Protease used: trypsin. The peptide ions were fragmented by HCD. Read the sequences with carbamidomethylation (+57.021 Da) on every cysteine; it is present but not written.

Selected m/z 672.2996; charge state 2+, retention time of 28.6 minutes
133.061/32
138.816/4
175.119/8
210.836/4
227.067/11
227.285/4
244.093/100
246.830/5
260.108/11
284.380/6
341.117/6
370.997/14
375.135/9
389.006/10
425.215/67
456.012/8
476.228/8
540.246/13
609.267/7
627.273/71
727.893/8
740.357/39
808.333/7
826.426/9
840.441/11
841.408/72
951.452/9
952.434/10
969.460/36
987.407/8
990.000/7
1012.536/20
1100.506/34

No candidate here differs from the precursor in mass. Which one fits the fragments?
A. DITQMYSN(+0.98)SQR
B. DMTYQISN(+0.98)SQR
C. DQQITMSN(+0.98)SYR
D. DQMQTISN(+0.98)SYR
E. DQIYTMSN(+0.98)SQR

D; DQMQTISN(+0.98)SYR.

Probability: 99%
Ion assignments: 175.12 y1; 425.22 y3; 540.25 y4; 627.27 y5; 740.36 y6; 841.41 y7; 969.46 y8; 1100.51 y9; 244.09 b2; 375.14 b3; 609.27 y5-H2O; 951.45 y8-H2O; 952.43 y8-NH3; 476.23 y8-H2O²⁺; 227.07 b2-NH3; 260.11 int. QM